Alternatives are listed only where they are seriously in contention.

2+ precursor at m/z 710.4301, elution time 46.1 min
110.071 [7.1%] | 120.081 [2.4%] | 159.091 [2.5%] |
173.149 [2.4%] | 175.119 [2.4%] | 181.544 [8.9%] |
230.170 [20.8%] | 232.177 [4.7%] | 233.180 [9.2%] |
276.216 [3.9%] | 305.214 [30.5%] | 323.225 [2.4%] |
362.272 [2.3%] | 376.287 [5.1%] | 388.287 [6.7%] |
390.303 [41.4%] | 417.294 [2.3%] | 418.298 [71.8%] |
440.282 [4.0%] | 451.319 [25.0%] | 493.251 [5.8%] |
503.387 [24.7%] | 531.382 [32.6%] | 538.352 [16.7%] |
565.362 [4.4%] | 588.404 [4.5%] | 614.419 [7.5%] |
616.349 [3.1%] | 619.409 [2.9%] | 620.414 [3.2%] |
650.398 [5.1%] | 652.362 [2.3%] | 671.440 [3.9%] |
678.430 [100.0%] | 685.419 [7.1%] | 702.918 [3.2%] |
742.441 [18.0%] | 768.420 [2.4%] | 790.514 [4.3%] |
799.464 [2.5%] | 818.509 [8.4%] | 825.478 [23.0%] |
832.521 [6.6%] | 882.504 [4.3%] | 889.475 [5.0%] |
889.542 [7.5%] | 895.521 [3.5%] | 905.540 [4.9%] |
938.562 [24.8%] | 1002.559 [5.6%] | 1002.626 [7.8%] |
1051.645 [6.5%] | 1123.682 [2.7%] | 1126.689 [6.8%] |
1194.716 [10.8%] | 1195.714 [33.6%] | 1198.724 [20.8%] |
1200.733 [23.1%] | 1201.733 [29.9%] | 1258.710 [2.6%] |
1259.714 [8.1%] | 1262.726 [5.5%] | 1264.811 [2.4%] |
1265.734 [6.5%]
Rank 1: (+304.21)-IIM(+15.99)GFSK(+304.21)
Match confidence: very high, 99%
Next best: none found
Elemental formula: C53[13C]14H112N10[15N]4O16S
Error: +0.3 ppm
Share of listed intensity explained: 59%
Bond coverage: 6 of 6
Protein: Very-long-chain 3-oxoacyl-CoA reductase (Hsd17b12, O70503)
Protein positions: 293-299
Measured neutral mass: 1418.846 Da
Order taken from the database: none
Identified fragments: 451.32 y1 | 538.35 y2 | 685.42 y3 | 742.44 y4 | 889.48 y5 | 1002.56 y6 | 418.30 b1 | 531.38 b2 | 882.50 b5 | 825.48 y5-CH4SO | 938.56 y6-CH4SO | 614.42 b3-CH4SO | 671.44 b4-CH4SO | 818.51 b5-CH4SO | 905.54 b6-CH4SO | 390.30 a1 | 503.39 a2 | 678.43 prec-CH4SO(2+) | 120.08 F immonium | 305.21 cleaved tag

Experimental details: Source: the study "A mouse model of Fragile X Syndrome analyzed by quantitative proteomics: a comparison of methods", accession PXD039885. organism=Mus musculus. The study compares seven quantitative proteomics strategies (label-free DDA, BoxCar, DIA, and several TMTpro methods including MS2, SPS-MS3, real-time search and complementary ion quantification) on cerebellum from wild type and Fmr1 knockout mice, a model of Fragile X Syndrome. Four biological replicates per genotype, each pooled from three mice, were prepared. In TMT runs all samples of both genotypes are multiplexed in one run. Conditions of this sample: material: cerebellum; tmt mix: wild type and Fmr1 knockout. Digest: trypsin. Instrument used: Orbitrap Eclipse. Fragmentation used: HCD.